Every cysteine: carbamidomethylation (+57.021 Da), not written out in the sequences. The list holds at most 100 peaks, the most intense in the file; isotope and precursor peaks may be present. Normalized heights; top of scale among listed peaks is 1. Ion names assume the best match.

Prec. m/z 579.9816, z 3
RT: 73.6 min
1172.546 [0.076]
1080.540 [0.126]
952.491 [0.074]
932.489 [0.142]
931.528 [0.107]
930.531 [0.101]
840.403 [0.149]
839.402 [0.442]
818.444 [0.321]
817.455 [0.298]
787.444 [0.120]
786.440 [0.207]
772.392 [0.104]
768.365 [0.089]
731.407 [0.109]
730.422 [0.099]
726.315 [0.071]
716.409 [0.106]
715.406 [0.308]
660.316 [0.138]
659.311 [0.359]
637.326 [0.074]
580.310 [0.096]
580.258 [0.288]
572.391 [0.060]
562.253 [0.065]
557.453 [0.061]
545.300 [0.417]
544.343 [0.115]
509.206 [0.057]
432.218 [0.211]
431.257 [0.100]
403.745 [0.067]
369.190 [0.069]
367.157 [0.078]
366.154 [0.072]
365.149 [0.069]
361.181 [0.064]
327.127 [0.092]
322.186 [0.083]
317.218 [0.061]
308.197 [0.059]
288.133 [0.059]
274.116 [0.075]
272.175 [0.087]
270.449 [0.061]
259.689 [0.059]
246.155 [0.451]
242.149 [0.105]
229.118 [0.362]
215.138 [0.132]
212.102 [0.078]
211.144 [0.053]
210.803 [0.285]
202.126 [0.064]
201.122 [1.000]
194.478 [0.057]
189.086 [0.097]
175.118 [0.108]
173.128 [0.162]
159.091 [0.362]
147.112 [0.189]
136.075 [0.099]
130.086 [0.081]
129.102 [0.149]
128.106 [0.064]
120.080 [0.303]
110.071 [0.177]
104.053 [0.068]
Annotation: 104.05 (immonium M) | 110.07 (immonium H) | 175.12 (y1) | 201.12 (a2) | 202.13 (a2 isotope) | 229.12 (b2) | 242.15 (internal-IAG) | 246.16 (y2) | 361.18 (y3) | 432.22 (y4) | 545.30 (y5) | 637.33 (b6) | 715.41 (y7) | 716.41 (y7 isotope) | 768.37 (b7) | 786.44 (y8) | 787.44 (y8 isotope) | 839.40 (b8) | 840.40 (b8 isotope) | 952.49 (b9) | 1080.54 (b11)
Assignment: IDTHIGMAIAGLLADAR (confident, 99%)
Formula: C75H128N22O23S
Calculated mass: 1736.9243 Da
Precursor error: -0.8 ppm
Explained intensity: 45%
Cleavages seen: 12 of 16
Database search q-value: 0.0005
Precursor neutral mass: 1736.923 Da

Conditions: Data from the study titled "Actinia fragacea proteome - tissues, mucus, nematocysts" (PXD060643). The origin of the sample is Actinia fragacea. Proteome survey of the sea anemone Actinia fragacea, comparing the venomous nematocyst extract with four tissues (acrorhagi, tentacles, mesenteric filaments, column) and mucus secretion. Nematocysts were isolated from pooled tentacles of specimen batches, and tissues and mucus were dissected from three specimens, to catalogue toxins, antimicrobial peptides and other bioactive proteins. The sample: extract: SDT buffer protein extract, trypsin digest. enzyme=trypsin. For these measurements the instrument was Q Exactive HF.